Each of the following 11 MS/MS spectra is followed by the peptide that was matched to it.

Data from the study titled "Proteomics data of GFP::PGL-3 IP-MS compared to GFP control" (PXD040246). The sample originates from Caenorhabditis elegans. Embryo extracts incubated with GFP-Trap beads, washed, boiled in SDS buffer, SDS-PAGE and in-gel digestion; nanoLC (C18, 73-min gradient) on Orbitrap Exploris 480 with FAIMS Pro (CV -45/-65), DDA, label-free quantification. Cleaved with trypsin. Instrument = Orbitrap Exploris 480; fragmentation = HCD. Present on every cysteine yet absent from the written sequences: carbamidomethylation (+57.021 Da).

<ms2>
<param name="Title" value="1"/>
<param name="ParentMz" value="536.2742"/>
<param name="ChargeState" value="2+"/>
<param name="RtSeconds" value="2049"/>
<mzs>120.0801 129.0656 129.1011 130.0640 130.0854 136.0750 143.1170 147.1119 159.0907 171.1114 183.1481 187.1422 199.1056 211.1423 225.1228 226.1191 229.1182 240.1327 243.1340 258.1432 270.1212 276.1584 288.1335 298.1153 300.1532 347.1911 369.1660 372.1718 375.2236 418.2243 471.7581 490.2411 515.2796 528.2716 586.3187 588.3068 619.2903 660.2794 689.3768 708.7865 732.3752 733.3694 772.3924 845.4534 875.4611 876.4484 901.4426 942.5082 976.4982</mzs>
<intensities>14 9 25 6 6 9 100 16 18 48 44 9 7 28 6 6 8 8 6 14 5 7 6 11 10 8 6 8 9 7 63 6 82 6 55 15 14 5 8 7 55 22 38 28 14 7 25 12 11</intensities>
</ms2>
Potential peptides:
- GLEWAPAAEK, probability 0.90
Theoretical neutral mass: 1070.5397 Da; Precursor error: -5.4 ppm; Share of listed intensity explained: 51%; Precursor neutral mass: 1070.534 Da
Assignments: y1 = 147.1119, y2 = 276.1584, y3 = 347.1911, y4 = 418.2243, y5 = 515.2796, y5++ = 258.1432, y6 = 586.3187, y7 = 772.3924, y8 = 901.4426, b2 = 171.1114, b3 = 300.1532, y1-H2O = 129.1011, y1-NH3 = 130.0854, a2 = 143.1170, internal LE-H2O = 225.1228, internal APA = 240.1327, internal LE = 243.1340, Imm-W = 159.0907

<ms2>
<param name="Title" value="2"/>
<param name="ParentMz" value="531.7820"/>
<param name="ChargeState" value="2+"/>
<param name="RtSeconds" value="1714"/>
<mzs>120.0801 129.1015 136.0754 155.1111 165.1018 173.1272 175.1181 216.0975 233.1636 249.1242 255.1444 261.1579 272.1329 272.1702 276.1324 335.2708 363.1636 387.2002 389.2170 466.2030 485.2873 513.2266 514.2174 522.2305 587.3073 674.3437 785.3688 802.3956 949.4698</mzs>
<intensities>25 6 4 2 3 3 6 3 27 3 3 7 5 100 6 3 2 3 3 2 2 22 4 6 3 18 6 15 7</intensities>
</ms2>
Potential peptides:
- IFQSSIDPR, probability 0.99
Theoretical neutral mass: 1061.5506 Da; Precursor error: -1.0 ppm; Share of listed intensity explained: 78%; Precursor neutral mass: 1061.549 Da
Assignments: y1 = 175.1181, y2 = 272.1702, y3 = 387.2002, y5 = 587.3073, y6 = 674.3437, y7 = 802.3956, y8 = 949.4698, b2 = 261.1579, b3 = 389.2170, y2-NH3 = 255.1444, y7-NH3 = 785.3688, a2 = 233.1636, internal QS = 216.0975, internal FQ = 276.1324, internal FQS = 363.1636, Imm-F = 120.0801

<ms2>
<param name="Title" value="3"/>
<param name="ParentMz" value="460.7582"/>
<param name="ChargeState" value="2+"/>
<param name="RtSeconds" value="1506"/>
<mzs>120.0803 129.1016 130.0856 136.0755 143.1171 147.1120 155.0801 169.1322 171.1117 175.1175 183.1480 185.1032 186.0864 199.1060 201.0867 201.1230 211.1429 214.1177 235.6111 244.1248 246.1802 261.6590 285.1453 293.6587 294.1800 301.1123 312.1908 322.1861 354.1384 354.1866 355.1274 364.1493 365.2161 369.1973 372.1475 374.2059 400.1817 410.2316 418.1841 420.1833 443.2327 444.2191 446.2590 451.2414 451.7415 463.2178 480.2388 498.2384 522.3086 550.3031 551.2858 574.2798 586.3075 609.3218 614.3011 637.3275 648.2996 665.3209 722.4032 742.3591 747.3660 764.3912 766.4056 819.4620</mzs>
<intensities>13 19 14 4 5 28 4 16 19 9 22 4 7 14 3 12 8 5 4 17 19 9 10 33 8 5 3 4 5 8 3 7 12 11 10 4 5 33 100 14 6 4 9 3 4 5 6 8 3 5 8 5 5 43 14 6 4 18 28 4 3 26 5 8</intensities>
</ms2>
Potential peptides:
- TPIYAEVK, probability 0.99
Theoretical neutral mass: 919.5015 Da; Precursor error: +0.4 ppm; Share of listed intensity explained: 35%; Precursor neutral mass: 919.502 Da
Assignments: y1 = 147.1120, y2 = 246.1802, y4 = 446.2590, y5 = 609.3218, y6 = 722.4032, y7 = 819.4620, y7++ = 410.2316, b2 = 199.1060, b3 = 312.1908, y1-H2O = 129.1016, y1-NH3 = 130.0856, b3-H2O = 294.1800, a2 = 171.1117, internal YAE = 364.1493, internal PIY = 374.2059, internal YAEV = 463.2178, Imm-Y = 136.0755

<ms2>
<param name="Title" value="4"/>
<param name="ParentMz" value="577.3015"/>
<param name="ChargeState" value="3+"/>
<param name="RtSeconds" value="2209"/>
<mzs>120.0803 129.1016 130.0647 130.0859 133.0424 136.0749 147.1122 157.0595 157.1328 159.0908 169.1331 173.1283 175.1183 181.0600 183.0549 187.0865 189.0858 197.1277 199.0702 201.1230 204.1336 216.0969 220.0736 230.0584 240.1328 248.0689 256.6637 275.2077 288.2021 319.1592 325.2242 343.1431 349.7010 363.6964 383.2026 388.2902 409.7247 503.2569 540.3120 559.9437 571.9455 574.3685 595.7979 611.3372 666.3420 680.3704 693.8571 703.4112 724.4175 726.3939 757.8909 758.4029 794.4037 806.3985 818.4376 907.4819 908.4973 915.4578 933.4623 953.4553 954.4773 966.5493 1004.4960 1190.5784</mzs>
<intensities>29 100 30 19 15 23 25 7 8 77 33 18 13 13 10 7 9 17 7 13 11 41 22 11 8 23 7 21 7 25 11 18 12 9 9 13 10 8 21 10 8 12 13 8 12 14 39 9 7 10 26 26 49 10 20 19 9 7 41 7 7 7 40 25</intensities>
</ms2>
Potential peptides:
- SQKPVWADDEWLKK, probability 0.99
Theoretical neutral mass: 1728.8835 Da; Precursor error: -0.5 ppm; Share of listed intensity explained: 52%; Precursor neutral mass: 1728.883 Da
Assignments: y1 = 147.1122, y2 = 275.2077, y3 = 388.2902, y4 = 574.3685, y5 = 703.4112, y6 = 818.4376, y6++ = 409.7247, y7 = 933.4623, y8 = 1004.4960, y9 = 1190.5784, y9++ = 595.7979, y11++ = 693.8571, b2 = 216.0969, b5 = 540.3120, b6 = 726.3939, b6++ = 363.6964, y1-H2O = 129.1016, y1-NH3 = 130.0859, y7-H2O = 915.4578, b2-NH3 = 199.0702, internal PV-CO = 169.1331, internal PV = 197.1277, internal KPV = 325.2242, Imm-W = 159.0908

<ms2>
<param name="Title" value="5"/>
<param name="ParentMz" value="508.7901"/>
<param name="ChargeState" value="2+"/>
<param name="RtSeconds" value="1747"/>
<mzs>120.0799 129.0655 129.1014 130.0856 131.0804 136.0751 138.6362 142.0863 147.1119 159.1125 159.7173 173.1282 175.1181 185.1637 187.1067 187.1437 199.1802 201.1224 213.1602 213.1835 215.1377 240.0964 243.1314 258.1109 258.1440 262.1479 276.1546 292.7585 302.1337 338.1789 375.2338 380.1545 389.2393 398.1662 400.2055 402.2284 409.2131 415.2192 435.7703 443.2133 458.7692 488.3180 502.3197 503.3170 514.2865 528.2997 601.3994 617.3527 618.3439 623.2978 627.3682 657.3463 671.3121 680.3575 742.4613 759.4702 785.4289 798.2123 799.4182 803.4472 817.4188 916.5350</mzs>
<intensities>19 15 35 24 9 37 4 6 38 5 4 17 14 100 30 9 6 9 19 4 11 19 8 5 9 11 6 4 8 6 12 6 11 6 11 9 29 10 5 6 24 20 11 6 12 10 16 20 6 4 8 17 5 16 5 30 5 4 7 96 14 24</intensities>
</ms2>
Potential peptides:
- EQGTLLISR, probability 0.90
Theoretical neutral mass: 1015.5662 Da; Precursor error: -0.6 ppm; Share of listed intensity explained: 14%; Precursor neutral mass: 1015.566 Da
Assignments: y1 = 175.1181, y2 = 262.1479, y3 = 375.2338, y4 = 488.3180, y5 = 601.3994, y7 = 759.4702, b2 = 258.1109, b2-H2O = 240.0964, b4-H2O = 398.1662

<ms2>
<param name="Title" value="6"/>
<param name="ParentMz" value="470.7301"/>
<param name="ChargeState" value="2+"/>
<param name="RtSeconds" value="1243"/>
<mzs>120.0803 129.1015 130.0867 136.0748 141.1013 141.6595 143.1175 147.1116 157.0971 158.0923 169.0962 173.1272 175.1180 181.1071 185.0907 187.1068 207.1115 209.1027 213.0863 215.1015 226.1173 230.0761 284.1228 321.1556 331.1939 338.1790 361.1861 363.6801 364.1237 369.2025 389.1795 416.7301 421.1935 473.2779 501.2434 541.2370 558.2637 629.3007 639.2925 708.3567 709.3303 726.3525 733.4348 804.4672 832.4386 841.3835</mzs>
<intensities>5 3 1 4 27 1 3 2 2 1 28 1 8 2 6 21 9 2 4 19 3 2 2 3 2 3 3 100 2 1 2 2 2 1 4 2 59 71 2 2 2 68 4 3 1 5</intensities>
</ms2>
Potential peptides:
- VDPAGYYR, probability 0.99
Theoretical neutral mass: 939.4450 Da; Precursor error: +0.7 ppm; Share of listed intensity explained: 89%; Precursor neutral mass: 939.446 Da
Assignments: y1 = 175.1180, y2 = 338.1790, y3 = 501.2434, y4 = 558.2637, y5 = 629.3007, y6 = 726.3525, y6++ = 363.6801, y7 = 841.3835, y7++ = 421.1935, b2 = 215.1015, y1-NH3 = 158.0923, y2-NH3 = 321.1556, y4-NH3 = 541.2370, y6-NH3 = 709.3303, a2 = 187.1068, internal PA-CO = 141.1013, internal PA = 169.0962, internal DP-CO = 185.0907, internal DP = 213.0863, internal PAG = 226.1173, internal DPA = 284.1228, internal PAGY = 389.1795, Imm-Y = 136.0748

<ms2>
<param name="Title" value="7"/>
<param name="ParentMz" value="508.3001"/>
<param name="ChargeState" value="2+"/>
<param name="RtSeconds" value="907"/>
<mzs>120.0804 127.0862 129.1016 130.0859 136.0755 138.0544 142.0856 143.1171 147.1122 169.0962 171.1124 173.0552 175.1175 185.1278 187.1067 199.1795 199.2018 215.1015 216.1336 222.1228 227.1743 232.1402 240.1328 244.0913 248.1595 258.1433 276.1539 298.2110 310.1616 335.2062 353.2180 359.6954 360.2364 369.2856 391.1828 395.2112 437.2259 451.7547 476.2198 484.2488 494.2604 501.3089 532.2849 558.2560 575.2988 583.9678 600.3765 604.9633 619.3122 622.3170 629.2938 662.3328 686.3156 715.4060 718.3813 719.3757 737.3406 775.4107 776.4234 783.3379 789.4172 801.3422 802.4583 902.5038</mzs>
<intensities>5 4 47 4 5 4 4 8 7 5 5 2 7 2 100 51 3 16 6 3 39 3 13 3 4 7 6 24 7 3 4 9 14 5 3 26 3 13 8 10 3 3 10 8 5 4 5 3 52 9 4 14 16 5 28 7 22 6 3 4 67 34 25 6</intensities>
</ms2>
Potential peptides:
- LLAVSGDKGR, probability 0.99
Theoretical neutral mass: 1014.5822 Da; Precursor error: +3.4 ppm; Share of listed intensity explained: 60%; Precursor neutral mass: 1014.586 Da
Assignments: y1 = 175.1175, y2 = 232.1402, y3 = 360.2364, y5 = 532.2849, y6 = 619.3122, y6++ = 310.1616, y7 = 718.3813, y7++ = 359.6954, y8 = 789.4172, y8++ = 395.2112, y9 = 902.5038, y9++ = 451.7547, b2 = 227.1743, b3 = 298.2110, a2 = 199.1795, internal AV-CO = 143.1171, internal VS-H2O = 169.0962, internal AV = 171.1124, internal GD = 173.0552, internal LA = 185.1278, internal VS = 187.1067, internal AVS-H2O = 240.1328, internal AVS = 258.1433

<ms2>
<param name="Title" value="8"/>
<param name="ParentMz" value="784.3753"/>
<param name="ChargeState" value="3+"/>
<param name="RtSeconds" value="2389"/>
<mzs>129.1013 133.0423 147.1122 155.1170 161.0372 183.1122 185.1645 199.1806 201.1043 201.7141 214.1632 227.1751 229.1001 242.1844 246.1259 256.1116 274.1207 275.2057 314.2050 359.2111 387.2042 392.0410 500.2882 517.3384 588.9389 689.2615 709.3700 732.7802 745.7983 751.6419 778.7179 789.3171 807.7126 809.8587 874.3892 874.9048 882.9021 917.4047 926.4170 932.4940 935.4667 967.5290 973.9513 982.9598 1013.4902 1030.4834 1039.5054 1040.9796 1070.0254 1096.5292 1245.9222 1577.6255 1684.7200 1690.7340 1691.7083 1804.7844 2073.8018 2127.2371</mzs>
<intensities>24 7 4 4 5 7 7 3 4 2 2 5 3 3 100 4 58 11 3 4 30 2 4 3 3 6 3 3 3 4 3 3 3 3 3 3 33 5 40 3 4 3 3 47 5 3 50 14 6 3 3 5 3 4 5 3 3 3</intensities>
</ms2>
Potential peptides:
- CIILSPFCGRPDCEEEIKK, probability 0.90
Theoretical neutral mass: 2350.1120 Da; Precursor error: -3.4 ppm; Share of listed intensity explained: 76%; Precursor neutral mass: 2350.104 Da
Assignments: y1 = 147.1122, y2 = 275.2057, y14++ = 882.9021, y15++ = 926.4170, y16++ = 982.9598, y17++ = 1039.5054, b2 = 274.1207, b3 = 387.2042, b4 = 500.2882, y1-H2O = 129.1013, y14-NH3++ = 874.3892, y15-H2O++ = 917.4047, y16-H2O++ = 973.9513, b2-H2O = 256.1116, b9-H2O = 1030.4834, a1 = 133.0423, a2 = 246.1259, a3 = 359.2111, internal II-CO = 199.1806, internal II = 227.1751, internal IK = 242.1844, internal ILS = 314.2050

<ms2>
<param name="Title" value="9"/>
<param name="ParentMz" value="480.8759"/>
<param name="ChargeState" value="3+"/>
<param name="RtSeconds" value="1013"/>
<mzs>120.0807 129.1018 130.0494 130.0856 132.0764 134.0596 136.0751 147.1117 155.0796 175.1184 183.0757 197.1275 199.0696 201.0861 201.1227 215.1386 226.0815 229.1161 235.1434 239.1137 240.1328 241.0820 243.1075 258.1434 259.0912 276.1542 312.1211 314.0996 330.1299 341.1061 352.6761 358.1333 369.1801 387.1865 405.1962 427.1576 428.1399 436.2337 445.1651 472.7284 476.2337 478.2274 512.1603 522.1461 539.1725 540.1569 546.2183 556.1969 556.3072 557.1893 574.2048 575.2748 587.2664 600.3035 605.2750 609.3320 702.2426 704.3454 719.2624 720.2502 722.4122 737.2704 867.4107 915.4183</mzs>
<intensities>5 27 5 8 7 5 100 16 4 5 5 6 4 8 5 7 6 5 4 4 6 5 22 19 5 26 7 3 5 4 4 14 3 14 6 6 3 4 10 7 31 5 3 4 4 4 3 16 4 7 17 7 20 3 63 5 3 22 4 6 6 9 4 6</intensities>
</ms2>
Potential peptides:
- NQDSEYVEAEEK, probability 0.99
Theoretical neutral mass: 1439.6052 Da; Precursor error: +0.4 ppm; Share of listed intensity explained: 77%; Precursor neutral mass: 1439.606 Da
Assignments: y1 = 147.1117, y2 = 276.1542, y3 = 405.1962, y4 = 476.2337, y5 = 605.2750, y6 = 704.3454, y6++ = 352.6761, y7 = 867.4107, b2 = 243.1075, b3 = 358.1333, b4 = 445.1651, b5 = 574.2048, b6 = 737.2704, y1-H2O = 129.1018, y1-NH3 = 130.0856, y2-H2O = 258.1434, y3-H2O = 387.1865, y5-H2O = 587.2664, b2-NH3 = 226.0815, b3-NH3 = 341.1061, b4-H2O = 427.1576, b4-NH3 = 428.1399, b5-H2O = 556.1969, b6-H2O = 719.2624, b6-NH3 = 720.2502, internal EA-H2O = 183.0757, internal EA = 201.0861, internal VE-CO = 201.1227, internal VE = 229.1161, internal EE-H2O = 241.0820, internal EE = 259.0912, internal EAE = 330.1299, Imm-Y = 136.0751

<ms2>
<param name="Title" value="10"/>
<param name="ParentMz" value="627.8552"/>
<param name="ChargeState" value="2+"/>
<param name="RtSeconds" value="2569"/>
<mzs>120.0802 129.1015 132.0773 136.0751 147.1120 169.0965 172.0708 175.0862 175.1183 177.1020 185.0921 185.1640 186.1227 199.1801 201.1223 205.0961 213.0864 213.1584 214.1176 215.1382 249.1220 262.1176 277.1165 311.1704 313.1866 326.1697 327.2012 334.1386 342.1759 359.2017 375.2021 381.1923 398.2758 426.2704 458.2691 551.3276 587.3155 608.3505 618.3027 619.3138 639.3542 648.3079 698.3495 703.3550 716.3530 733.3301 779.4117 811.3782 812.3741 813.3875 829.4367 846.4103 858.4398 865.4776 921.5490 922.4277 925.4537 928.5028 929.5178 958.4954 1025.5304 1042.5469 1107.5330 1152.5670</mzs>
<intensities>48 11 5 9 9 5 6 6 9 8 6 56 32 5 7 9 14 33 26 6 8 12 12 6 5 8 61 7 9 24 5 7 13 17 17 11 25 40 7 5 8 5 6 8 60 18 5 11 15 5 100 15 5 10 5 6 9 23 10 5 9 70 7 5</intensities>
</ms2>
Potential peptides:
- LVNVLEEVPSR, probability 0.99
Theoretical neutral mass: 1253.6980 Da; Precursor error: -1.7 ppm; Share of listed intensity explained: 58%; Precursor neutral mass: 1253.696 Da
Assignments: y1 = 175.1183, y3 = 359.2017, y4 = 458.2691, y5 = 587.3155, y6 = 716.3530, y7 = 829.4367, y8 = 928.5028, y9 = 1042.5469, b2 = 213.1584, b3 = 327.2012, b4 = 426.2704, y3-NH3 = 342.1759, y6-H2O = 698.3495, a2 = 185.1640, a4 = 398.2758, internal PS = 185.0921, internal VN-CO = 186.1227, internal VN = 214.1176, internal VNV = 313.1866, internal EVP = 326.1697

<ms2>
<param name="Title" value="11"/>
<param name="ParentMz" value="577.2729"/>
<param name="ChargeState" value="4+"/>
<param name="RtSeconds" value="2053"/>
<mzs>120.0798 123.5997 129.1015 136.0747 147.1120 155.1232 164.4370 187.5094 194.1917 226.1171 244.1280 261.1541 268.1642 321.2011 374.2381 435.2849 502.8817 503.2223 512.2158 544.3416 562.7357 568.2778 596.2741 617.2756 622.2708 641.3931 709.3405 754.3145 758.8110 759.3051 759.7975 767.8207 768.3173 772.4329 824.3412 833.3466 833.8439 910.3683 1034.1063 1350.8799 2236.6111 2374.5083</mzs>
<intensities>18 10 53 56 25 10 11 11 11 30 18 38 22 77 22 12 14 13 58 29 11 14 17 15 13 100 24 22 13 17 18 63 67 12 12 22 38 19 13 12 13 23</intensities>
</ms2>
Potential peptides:
- SNKEHYFSMHSGEMPGLLNK, probability 0.90
Theoretical neutral mass: 2305.0620 Da; Precursor error: +0.2 ppm; Share of listed intensity explained: 69%; Precursor neutral mass: 2305.062 Da
Assignments: y1 = 147.1120, y2 = 261.1541, y3 = 374.2381, y5 = 544.3416, y6 = 641.3931, y6++ = 321.2011, y7 = 772.4329, b5 = 596.2741, b9++ = 562.7357, b13++ = 767.8207, b13+++ = 512.2158, b16++ = 910.3683, y1-H2O = 129.1015, y2-NH3 = 244.1280, b10-H2O++ = 622.2708, b13-H2O++ = 758.8110, b13-NH3++ = 759.3051, a5 = 568.2778, internal PGL = 268.1642, Imm-F = 120.0798, Imm-Y = 136.0747, b13++ isotope = 768.3173